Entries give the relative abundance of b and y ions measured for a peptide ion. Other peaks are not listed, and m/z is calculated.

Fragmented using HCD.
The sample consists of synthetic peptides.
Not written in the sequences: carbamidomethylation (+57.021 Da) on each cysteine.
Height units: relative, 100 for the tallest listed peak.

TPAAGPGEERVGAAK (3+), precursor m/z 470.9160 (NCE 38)
147.11 74 y1
199.11 41 b2
218.15 21 y2
270.14 23 b3
289.19 3 y3
341.18 4 b4
346.21 7 y4
365.71 12 y7++
445.28 6 y5
458.75 7 y9++
507.27 95 y10++
535.78 100 y11++
571.30 45 y12++
601.38 9 y6
606.82 33 y13++
655.35 6 y14++
730.42 21 y7
859.46 9 y8
916.48 31 y9
1013.54 16 y10
1070.56 16 y11
1141.60 7 y12
1212.63 3 y13

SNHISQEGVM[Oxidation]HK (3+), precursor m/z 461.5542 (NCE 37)
147.11 12 y1
202.08 6 b2
265.64 3 y4++
270.13 5 b5++
284.17 51 y2
294.15 8 y5++
339.14 100 b3
398.68 3 b7++
431.21 33 y3
452.23 38 b4
530.28 9 y4
539.26 21 b5
587.30 32 y5
591.29 1 y10++
667.32 5 b6
716.34 10 y6
796.36 3 b7
853.38 3 b8
931.43 3 y8
1044.51 1 y9

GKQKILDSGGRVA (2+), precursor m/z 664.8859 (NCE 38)
186.12 43 b2
189.12 3 y2
314.18 33 b3
442.28 8 b4
459.27 10 y5
508.30 9 y10++
546.30 96 y6
555.36 10 b5
570.83 4 b11++
661.33 46 y7
668.45 4 b6
774.41 100 y8
887.49 88 y9
1015.59 58 y10
1143.65 13 y11

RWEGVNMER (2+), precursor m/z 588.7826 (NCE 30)
175.12 100 y1
472.23 12 b3
705.33 26 y6
742.36 24 b6
834.38 21 y7
873.40 10 b7
1002.45 42 b8
1020.46 52 y8

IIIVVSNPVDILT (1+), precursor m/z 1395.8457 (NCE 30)
227.18 67 b2
233.15 2 y2
340.26 100 b3
439.33 81 b4
461.26 1 y4
538.40 24 b5
625.43 6 b6
657.38 13 y6
739.47 4 b7
771.42 1 y7
836.52 3 b8
935.59 1 b9
1050.62 3 b10
1163.70 1 b11

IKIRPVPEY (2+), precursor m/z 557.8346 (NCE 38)
182.08 42 y1
242.19 10 b2
256.19 4 b4++
304.72 5 b5++
311.12 5 y2
354.25 12 b6++
355.27 3 b3
402.78 14 b7++
408.18 54 y3
467.30 6 b8++
501.29 5 y8++
511.37 27 b4
604.30 2 y5
608.42 11 b5
707.49 95 b6
760.40 19 y6
873.48 100 y7
933.59 43 b8
1001.58 30 y8

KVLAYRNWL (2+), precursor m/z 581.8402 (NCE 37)
132.10 1 y1
228.17 6 b2
318.18 1 y2
341.25 2 b3
412.29 1 b4
432.22 1 y3
575.36 1 b5
588.33 5 y4
751.39 15 y5
822.43 52 y6
845.50 2 b7
935.51 100 y7
1034.58 38 y8

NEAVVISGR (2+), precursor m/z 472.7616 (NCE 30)
175.12 17 y1
232.14 11 y2
244.09 75 b2
266.17 1 y5++
315.13 58 b3
319.17 17 y3
414.20 11 b4
432.26 46 y4
513.27 1 b5
531.32 98 y5
630.39 71 y6
701.43 100 y7
830.47 3 y8

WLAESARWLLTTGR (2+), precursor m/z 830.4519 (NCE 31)
175.12 90 y1
232.14 11 y2
300.17 62 b2
371.21 12 b3
434.24 33 y4
547.32 24 y5
580.83 100 y10++
587.28 8 b5
814.42 36 b7
846.48 39 y7
1113.58 14 b9
1226.67 25 b10
1327.72 10 b11

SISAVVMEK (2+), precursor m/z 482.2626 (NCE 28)
147.11 27 y1
201.12 22 b2
276.16 3 y2
288.16 3 b3
303.17 2 y5++
407.20 11 y3
506.26 10 y4
605.33 10 y5
676.37 10 y6
763.40 100 y7

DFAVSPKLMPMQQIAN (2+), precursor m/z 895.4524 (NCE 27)
133.06 32 y1
204.10 21 y2
263.10 35 b2
317.18 13 y3
334.14 95 b3
433.21 37 b4
520.24 29 b5
543.79 15 b10++
673.34 23 b12++
737.37 97 b13++
793.91 22 b14++
801.39 38 y7
829.43 21 b15++
858.47 22 b8
989.51 100 b9
1217.61 17 b11
1270.66 18 y11
1345.66 20 b12

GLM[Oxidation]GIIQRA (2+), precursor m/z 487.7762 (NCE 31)
171.11 19 b2
246.16 8 y2
300.70 2 y5++
318.15 22 b3
374.21 20 y3
375.17 9 b4
402.72 7 y7++
487.30 92 y4
600.38 15 y5
657.40 100 y6
804.44 26 y7

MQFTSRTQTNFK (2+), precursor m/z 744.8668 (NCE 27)
147.11 44 y1
260.11 100 b2
294.18 53 y2
407.17 25 b3
408.22 24 y3
490.73 9 b8++
509.27 29 y4
598.28 21 b10++
615.32 48 y10++
671.81 20 b11++
679.35 39 y11++
738.38 17 y6
751.36 18 b6
894.48 8 y7
980.46 23 b8
1081.51 29 b9
1082.56 44 y9
1195.55 58 b10
1229.63 79 y10
1342.62 31 b11

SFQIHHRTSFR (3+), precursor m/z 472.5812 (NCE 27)
175.12 5 y1
235.11 7 b2
333.69 6 y5++
363.17 5 b3
402.22 19 y6++
453.74 2 b7++
470.75 34 y7++
476.25 1 b4
510.27 3 y4
527.29 42 y8++
591.32 100 y9++
613.31 2 b5
664.85 5 y10++